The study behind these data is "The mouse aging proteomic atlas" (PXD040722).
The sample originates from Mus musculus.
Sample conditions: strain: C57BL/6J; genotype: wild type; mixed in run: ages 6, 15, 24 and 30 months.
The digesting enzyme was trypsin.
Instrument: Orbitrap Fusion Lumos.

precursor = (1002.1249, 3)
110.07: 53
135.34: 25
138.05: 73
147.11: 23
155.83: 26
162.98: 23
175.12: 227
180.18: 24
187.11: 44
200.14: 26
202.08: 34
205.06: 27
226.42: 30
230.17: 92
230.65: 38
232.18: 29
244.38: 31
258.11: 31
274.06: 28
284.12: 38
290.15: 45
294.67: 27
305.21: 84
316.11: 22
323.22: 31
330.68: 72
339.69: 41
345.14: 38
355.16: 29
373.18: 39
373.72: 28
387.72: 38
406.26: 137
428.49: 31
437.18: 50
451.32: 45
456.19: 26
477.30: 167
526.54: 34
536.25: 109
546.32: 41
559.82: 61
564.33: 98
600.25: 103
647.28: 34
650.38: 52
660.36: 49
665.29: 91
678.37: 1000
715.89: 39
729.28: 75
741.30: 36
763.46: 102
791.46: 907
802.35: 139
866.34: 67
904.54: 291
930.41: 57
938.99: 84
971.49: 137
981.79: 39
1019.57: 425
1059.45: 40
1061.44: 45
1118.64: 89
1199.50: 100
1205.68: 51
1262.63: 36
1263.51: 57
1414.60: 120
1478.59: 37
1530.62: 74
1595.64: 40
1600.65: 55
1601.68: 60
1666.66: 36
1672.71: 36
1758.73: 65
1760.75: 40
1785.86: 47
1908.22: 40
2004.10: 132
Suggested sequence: [+304.2071]-TASNIIDVSAADSQGM[+15.9949]EQHEYM[+15.9949]DR, probability 0.99
Mods: a TMTpro tag on the N-terminus, oxidation on M16 and oxidation on M22; Precursor error: +0.6 ppm; Explained intensity: 68%; Bond coverage: 15 of 23; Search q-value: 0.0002; From protein: Ragulator complex protein LAMTOR1 (Lamtor1, Q9CQ22); Protein positions: 61-84; Organism: Mus musculus; Precursor neutral mass: 3003.353 Da; Residues the ladder does not order: A10-Q18
Assignments: 678.37 -> b(4) | 791.46 -> b(5) | 1019.57 -> b(7) | 904.54 -> b(6) | 175.12 -> y(1) | 477.30 -> b(2) | 802.35 -> y(6)-CH4SO | 406.26 -> b(1) | 536.25 -> y(4)-CH4SO | 600.25 -> y(4) | 763.46 -> a(5) | 564.33 -> b(3) | 665.29 -> y(5)-CH4SO | 1118.64 -> b(8) | 305.21 -> intact tag | 729.28 -> y(5) | 866.34 -> y(6) | 1263.51 -> y(10)-CH4SO | 930.41 -> y(7)-CH4SO | 110.07 -> Imm-H | 650.38 -> a(4) | 1205.68 -> b(9) | 437.18 -> y(3) | 660.36 -> b(4)-H2O | 290.15 -> y(2) | 187.11 -> int VS | 546.32 -> b(3)-H2O | 1059.45 -> y(8)-CH4SO | 373.18 -> y(3)-CH4SO | 345.14 -> int SAAD | 1478.59 -> y(12)-CH4SO | 202.08 -> int SN | 258.11 -> int EQ | 205.06 -> int GM[+15.9949]